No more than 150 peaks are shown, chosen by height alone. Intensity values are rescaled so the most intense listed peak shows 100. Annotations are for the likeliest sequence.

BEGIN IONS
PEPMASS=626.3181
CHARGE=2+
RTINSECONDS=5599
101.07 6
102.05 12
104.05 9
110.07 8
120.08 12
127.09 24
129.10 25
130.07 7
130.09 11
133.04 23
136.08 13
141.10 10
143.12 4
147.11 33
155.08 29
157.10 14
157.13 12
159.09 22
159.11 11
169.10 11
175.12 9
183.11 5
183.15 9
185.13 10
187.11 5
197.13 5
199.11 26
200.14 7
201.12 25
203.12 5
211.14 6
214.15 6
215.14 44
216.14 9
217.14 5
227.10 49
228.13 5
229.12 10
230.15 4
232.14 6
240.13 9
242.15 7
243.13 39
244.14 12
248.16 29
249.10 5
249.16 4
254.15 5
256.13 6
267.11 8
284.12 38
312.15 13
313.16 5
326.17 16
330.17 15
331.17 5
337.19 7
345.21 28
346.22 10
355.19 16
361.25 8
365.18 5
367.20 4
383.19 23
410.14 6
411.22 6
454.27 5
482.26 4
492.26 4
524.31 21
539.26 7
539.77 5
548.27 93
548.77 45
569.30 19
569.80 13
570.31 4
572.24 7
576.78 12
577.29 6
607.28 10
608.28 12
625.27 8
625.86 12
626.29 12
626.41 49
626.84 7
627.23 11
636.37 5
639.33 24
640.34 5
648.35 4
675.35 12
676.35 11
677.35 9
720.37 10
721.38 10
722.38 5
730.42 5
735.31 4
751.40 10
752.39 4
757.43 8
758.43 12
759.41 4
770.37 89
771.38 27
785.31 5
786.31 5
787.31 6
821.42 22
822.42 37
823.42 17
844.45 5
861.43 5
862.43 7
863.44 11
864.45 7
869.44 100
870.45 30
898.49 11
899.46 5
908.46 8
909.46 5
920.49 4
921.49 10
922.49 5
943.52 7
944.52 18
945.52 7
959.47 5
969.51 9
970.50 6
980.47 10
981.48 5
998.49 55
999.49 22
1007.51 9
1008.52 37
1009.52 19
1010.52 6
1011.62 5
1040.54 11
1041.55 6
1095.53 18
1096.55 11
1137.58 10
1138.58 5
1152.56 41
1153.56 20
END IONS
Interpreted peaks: 147.11 (y1 +K); 248.16 (y2 +T); 361.25 (y3 +L); 524.31 (y4 +Y); 639.33 (y5 +D); 770.37 (y6 +M); 869.44 (y7 +V); 998.49 (y8 +E); 1095.53 (y9 +P); 548.27 (y9^2); 1152.56 (y10 +G); 576.78 (y10^2); 157.10 (b2 +VG); 254.15 (b3 +P); 383.19 (b4 +E); 482.26 (b5 +V); 130.09 (y1-NH3); 230.15 (y2-H2O); 980.47 (y8-H2O); 539.26 (y9-H2O^2); 365.18 (b4-H2O); 129.10 (a2); 355.19 (a4); 454.27 (a5); 284.12 (int(GPE)); 326.17 (int(PEV)); 410.14 (int(MDY)); 572.24 (int(PEVMD)); 102.05 (Imm-E); 104.05 (Imm-M); 136.08 (Imm-Y); 249.16 (y2 iso1); 539.77 (y9-H2O^2 iso1); 548.77 (y9^2 iso1); 577.29 (y10^2 iso1); 640.34 (y5 iso1); 771.38 (y6 iso1); 870.45 (y7 iso1); 981.48 (y8-H2O iso1); 999.49 (y8 iso1); 1096.55 (y9 iso1); 1153.56 (y10 iso1)
ID: VGPEVMDYLTK
P(correct): 0.99
Other contenders: none
Modifications: none
Explained intensity: 43%
Cleavages seen: 10 of 10
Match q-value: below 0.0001
Neutral mass: 1250.622 Da
Residues whose order the peaks leave open: none
Likely interfering peptide: LESVTLDM(+15.99)LGR [z=2] - 175.12 (y1); 232.14 (y2); 243.13 (b2); 330.17 (b3); 492.26 (y4); 720.37 (y6); 821.42 (y7); 920.49 (y8); 1007.51 (y9)

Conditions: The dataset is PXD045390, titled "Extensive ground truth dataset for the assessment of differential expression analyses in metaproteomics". Peptides were generated by digestion with trypsin. MS instrument: Orbitrap Exploris 480 | fragmentation: HCD.